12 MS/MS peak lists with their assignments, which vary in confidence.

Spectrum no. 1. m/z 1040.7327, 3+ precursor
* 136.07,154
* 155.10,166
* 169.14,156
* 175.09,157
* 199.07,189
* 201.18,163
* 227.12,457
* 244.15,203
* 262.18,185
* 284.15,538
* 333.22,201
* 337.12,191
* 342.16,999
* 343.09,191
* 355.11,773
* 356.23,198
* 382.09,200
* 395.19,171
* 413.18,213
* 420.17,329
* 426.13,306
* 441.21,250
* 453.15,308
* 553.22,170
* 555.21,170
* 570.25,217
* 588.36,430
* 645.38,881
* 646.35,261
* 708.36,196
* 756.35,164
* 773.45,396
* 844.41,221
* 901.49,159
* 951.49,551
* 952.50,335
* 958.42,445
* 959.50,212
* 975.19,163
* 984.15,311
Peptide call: no confident match

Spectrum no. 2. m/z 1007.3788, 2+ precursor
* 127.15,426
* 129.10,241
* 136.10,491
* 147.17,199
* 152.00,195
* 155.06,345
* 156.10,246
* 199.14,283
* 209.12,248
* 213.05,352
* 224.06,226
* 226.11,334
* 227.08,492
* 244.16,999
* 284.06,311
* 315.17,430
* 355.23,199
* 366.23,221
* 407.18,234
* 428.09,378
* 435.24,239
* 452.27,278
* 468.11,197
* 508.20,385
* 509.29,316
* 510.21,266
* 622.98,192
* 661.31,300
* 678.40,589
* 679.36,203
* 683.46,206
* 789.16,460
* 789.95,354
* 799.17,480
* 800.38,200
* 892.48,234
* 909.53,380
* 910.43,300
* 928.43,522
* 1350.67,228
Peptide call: GPSPEGSSSS(ph)ESS(ph)PEHAPK, 25% / GPSPEGSSS(ph)SESS(ph)PEHAPK, 15% / GPSPEGSSSSES(ph)S(ph)PEHAPK, 15% / GPSPEGSS(ph)SSESS(ph)PEHAPK, 10%
Same sequence; the site is what is uncertain.
Assigned peaks for the first candidate:
* 127.15,426 "a2"
* 129.10,241 "y1-H2O"
* 136.10,491 "?"
* 147.17,199 "y1"
* 152.00,195 "?"
* 155.06,345 "b2"
* 156.10,246 "?"
* 199.14,283 "?"
* 209.12,248 "?"
* 213.05,352 "?"
* 224.06,226 "b3-H2O"
* 226.11,334 "y2-H2O"
* 227.08,492 "?"
* 244.16,999 "y2"
* 284.06,311 "?"
* 315.17,430 "y3"
* 355.23,199 "?"
* 366.23,221 "?"
* 407.18,234 "?"
* 428.09,378 "?"
* 435.24,239 "y4-NH3"
* 452.27,278 "y4"
* 468.11,197 "b5"
* 508.20,385 "?"
* 509.29,316 "?"
* 510.21,266 "?"
* 622.98,192 "?"
* 661.31,300 "y6-NH3"
* 678.40,589 "y6"
* 679.36,203 "y6 M+1"
* 683.46,206 "?"
* 789.16,460 "?"
* 789.95,354 "?"
* 799.17,480 "?"
* 800.38,200 "?"
* 892.48,234 "?"
* 909.53,380 "?"
* 910.43,300 "?"
* 928.43,522 "?"
* 1350.67,228 "?"

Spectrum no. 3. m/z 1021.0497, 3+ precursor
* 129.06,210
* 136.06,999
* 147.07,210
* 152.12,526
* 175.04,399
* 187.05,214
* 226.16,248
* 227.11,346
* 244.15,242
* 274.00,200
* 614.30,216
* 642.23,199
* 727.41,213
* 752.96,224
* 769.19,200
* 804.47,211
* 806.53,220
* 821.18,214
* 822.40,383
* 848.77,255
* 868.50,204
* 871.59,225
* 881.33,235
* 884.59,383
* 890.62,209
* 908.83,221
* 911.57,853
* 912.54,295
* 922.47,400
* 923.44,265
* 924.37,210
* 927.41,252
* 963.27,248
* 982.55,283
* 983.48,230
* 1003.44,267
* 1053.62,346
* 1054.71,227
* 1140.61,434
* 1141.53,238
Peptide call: unassigned

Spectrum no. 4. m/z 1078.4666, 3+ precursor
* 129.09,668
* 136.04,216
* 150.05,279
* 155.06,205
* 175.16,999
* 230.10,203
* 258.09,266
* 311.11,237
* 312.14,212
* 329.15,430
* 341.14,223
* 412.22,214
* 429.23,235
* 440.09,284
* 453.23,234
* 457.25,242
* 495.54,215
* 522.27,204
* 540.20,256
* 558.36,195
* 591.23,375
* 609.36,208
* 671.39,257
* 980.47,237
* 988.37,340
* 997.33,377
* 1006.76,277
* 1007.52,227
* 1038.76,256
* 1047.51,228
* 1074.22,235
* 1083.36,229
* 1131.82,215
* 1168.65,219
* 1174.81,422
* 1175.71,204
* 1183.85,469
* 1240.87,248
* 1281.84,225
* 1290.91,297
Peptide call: unknown

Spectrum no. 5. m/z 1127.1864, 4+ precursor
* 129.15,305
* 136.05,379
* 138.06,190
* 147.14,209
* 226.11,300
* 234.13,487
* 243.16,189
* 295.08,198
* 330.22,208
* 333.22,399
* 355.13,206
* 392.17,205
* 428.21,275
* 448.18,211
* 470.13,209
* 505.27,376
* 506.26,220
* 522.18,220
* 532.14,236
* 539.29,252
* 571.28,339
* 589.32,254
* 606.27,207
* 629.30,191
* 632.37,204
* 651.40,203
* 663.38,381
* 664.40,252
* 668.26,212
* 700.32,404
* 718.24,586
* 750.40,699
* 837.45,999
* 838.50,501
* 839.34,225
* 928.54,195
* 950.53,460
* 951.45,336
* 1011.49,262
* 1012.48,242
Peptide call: unknown

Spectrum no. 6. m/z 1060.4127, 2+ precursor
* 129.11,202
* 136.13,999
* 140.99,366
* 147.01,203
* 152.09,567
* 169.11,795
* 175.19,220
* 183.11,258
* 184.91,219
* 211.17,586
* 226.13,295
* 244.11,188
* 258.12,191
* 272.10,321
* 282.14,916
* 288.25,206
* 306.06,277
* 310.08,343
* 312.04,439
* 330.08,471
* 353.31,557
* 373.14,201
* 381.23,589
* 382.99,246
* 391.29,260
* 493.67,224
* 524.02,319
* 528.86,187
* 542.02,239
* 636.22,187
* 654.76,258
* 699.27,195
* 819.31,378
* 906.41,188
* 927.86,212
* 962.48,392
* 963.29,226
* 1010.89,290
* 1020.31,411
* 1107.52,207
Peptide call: APLVASDSSSSGGSDS(ph)EDDEK, 75% / APLVASDSSSSGGS(ph)DSEDDEK, 20%
Same sequence; the site is what is uncertain.
Assigned peaks for the first candidate:
* 129.11,202 "y1-H2O"
* 136.13,999 "?"
* 140.99,366 "a2"
* 147.01,203 "y1"
* 152.09,567 "?"
* 169.11,795 "b2"
* 175.19,220 "?"
* 183.11,258 "?"
* 184.91,219 "?"
* 211.17,586 "?"
* 226.13,295 "?"
* 244.11,188 "?"
* 258.12,191 "y2-H2O"
* 272.10,321 "?"
* 282.14,916 "b3"
* 288.25,206 "?"
* 306.06,277 "?"
* 310.08,343 "?"
* 312.04,439 "?"
* 330.08,471 "?"
* 353.31,557 "a4"
* 373.14,201 "y3-H2O"
* 381.23,589 "b4"
* 382.99,246 "?"
* 391.29,260 "y3"
* 493.67,224 "?"
* 524.02,319 "?"
* 528.86,187 "?"
* 542.02,239 "?"
* 636.22,187 "b7-H2O"
* 654.76,258 "?"
* 699.27,195 "?"
* 819.31,378 "y7-H3PO4"
* 906.41,188 "y8-H3PO4"
* 927.86,212 "?"
* 962.48,392 "?"
* 963.29,226 "?"
* 1010.89,290 "?"
* 1020.31,411 "y10-H3PO4"
* 1107.52,207 "y11-H3PO4"

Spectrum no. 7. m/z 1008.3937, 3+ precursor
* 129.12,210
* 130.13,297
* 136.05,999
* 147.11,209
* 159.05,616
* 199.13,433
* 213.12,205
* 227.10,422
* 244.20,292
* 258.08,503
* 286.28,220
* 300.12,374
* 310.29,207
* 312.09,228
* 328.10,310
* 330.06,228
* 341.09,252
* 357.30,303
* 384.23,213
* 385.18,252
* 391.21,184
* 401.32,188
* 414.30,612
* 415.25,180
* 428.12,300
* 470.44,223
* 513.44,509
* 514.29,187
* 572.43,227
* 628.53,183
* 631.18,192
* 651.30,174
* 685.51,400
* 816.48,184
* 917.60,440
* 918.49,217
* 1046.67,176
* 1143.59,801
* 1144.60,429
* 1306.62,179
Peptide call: WVDSS(ph)PENS(ph)GSDWDSAPETMGDVGPLK, 20% / WVDSS(ph)PENSGS(ph)DWDSAPETMGDVGPLK, 20% / WVDSS(ph)PENSGSDWDS(ph)APETMGDVGPLK, 15% / WVDS(ph)S(ph)PENSGSDWDSAPETMGDVGPLK, 15%
Same sequence; the site is what is uncertain.
Assigned peaks for the first candidate:
* 129.12,210 "y1-H2O"
* 130.13,297 "y1-NH3"
* 136.05,999 "?"
* 147.11,209 "y1"
* 159.05,616 "imm(W)"
* 199.13,433 "?"
* 213.12,205 "?"
* 227.10,422 "?"
* 244.20,292 "?"
* 258.08,503 "?"
* 286.28,220 "b2"
* 300.12,374 "?"
* 310.29,207 "?"
* 312.09,228 "?"
* 328.10,310 "?"
* 330.06,228 "?"
* 341.09,252 "?"
* 357.30,303 "y3"
* 384.23,213 "b3-NH3"
* 385.18,252 "?"
* 391.21,184 "?"
* 401.32,188 "b3"
* 414.30,612 "y4"
* 415.25,180 "y4 M+1"
* 428.12,300 "?"
* 470.44,223 "?"
* 513.44,509 "y5"
* 514.29,187 "y5 M+1"
* 572.43,227 "y11 2+"
* 628.53,183 "y6"
* 631.18,192 "?"
* 651.30,174 "y13 2+"
* 685.51,400 "y7"
* 816.48,184 "y8"
* 917.60,440 "y9"
* 918.49,217 "y9 M+1"
* 1046.67,176 "y10"
* 1143.59,801 "y11"
* 1144.60,429 "y11 M+1"
* 1306.62,179 "b11"

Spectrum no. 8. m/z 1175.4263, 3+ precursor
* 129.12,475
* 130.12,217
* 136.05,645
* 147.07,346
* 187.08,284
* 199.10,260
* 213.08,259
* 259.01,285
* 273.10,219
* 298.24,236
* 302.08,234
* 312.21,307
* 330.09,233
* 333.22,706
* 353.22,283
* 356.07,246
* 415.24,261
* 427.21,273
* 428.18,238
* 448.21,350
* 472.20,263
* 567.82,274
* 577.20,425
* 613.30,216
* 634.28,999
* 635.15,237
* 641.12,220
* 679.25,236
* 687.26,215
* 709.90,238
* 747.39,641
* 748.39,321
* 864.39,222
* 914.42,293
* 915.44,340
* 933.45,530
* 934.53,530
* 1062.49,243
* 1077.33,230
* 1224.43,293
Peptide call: unknown

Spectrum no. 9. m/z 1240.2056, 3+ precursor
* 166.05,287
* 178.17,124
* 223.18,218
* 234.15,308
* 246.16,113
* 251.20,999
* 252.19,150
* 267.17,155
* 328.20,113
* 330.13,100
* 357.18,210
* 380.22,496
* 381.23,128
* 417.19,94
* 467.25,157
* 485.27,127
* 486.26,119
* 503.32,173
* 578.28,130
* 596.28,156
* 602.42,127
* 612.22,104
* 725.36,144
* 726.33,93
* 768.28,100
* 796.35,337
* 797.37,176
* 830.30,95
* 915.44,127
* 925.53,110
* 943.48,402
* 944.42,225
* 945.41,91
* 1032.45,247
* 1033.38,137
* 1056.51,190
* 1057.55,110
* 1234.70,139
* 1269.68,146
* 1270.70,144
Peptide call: unassigned

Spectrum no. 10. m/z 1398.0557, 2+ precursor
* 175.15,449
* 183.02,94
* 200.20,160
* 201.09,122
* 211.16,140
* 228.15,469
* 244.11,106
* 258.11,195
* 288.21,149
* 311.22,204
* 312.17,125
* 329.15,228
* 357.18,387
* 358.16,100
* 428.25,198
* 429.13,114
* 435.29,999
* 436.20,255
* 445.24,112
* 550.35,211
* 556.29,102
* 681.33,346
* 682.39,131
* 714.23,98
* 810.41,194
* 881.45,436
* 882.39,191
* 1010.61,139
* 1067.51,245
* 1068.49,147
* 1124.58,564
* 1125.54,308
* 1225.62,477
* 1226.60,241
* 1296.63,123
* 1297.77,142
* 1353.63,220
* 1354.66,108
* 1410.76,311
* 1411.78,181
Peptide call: VQEAQDS(ph)DSDTEGGATGGEAEMDFLR, 35% / VQEAQDSDS(ph)DTEGGATGGEAEMDFLR, 35% / VQEAQDSDSDT(ph)EGGATGGEAEMDFLR, 30%
Same sequence; the site is what is uncertain.
Assigned peaks for the first candidate:
* 175.15,449 "y1"
* 183.02,94 "?"
* 200.20,160 "a2"
* 201.09,122 "?"
* 211.16,140 "b2-NH3"
* 228.15,469 "b2"
* 244.11,106 "?"
* 258.11,195 "?"
* 288.21,149 "y2"
* 311.22,204 "?"
* 312.17,125 "?"
* 329.15,228 "a3"
* 357.18,387 "b3"
* 358.16,100 "b3 M+1"
* 428.25,198 "b4"
* 429.13,114 "?"
* 435.29,999 "y3"
* 436.20,255 "y3 M+1"
* 445.24,112 "?"
* 550.35,211 "y4"
* 556.29,102 "b5"
* 681.33,346 "y5"
* 682.39,131 "y5 M+1"
* 714.23,98 "?"
* 810.41,194 "y6"
* 881.45,436 "y7"
* 882.39,191 "y7 M+1"
* 1010.61,139 "y8"
* 1067.51,245 "y9"
* 1068.49,147 "y9 M+1"
* 1124.58,564 "y10"
* 1125.54,308 "y10 M+1"
* 1225.62,477 "y11"
* 1226.60,241 "y11 M+1"
* 1296.63,123 "y12"
* 1297.77,142 "?"
* 1353.63,220 "y13"
* 1354.66,108 "y13 M+1"
* 1410.76,311 "y14"
* 1411.78,181 "y14 M+1"

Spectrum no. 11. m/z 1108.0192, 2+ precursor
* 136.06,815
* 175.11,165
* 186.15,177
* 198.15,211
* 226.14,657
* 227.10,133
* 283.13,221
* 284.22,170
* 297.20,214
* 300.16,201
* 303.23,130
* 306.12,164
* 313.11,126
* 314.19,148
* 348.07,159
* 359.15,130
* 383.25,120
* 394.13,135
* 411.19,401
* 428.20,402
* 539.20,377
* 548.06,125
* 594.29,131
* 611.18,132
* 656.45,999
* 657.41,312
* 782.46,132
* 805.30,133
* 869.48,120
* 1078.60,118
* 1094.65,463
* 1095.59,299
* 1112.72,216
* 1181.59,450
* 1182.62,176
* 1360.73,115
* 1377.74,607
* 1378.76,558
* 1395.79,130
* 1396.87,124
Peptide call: no confident match

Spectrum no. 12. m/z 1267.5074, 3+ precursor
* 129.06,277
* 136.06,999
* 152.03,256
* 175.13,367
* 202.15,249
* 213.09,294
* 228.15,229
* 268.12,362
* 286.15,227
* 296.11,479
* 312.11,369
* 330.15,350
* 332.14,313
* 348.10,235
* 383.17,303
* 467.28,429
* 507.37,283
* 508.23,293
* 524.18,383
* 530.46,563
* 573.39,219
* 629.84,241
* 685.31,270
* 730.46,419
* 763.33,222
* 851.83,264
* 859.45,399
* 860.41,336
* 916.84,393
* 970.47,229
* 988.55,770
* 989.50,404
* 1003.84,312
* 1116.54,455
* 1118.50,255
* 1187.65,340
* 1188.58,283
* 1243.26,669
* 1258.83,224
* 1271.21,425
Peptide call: unidentified

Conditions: Derived from Mus musculus. Spectra were acquired on Orbitrap Fusion Lumos. Fragment masses are of low resolution, good to about 0.5 m/z.